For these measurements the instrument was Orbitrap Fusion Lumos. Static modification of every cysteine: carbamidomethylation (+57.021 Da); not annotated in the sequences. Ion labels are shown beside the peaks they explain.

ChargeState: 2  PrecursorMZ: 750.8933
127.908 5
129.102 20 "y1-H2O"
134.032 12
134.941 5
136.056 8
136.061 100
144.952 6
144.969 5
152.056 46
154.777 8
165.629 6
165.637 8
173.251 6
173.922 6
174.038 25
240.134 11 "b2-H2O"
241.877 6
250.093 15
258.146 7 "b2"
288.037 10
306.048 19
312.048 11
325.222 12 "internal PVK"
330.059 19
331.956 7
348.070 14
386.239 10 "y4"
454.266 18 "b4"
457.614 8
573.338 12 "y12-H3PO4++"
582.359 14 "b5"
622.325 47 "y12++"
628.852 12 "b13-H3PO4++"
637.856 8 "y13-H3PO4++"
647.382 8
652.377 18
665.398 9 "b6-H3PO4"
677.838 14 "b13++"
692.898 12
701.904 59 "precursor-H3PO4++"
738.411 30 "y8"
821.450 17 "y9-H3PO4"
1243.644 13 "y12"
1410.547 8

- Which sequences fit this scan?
  KEPVKT[Phospho]PSPAPAAK
Confidence: 0.98

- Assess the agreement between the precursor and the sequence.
  A theoretical m/z of 750.8947 puts the error at -1.9 ppm.

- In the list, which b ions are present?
  b2, b4, b5 and b13.

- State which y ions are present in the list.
  y4, y8 and y12.

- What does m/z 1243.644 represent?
  What appears at m/z 1243.644 is y12, namely the last 12 residues (PVKTPSPAPAAK), charge 1+.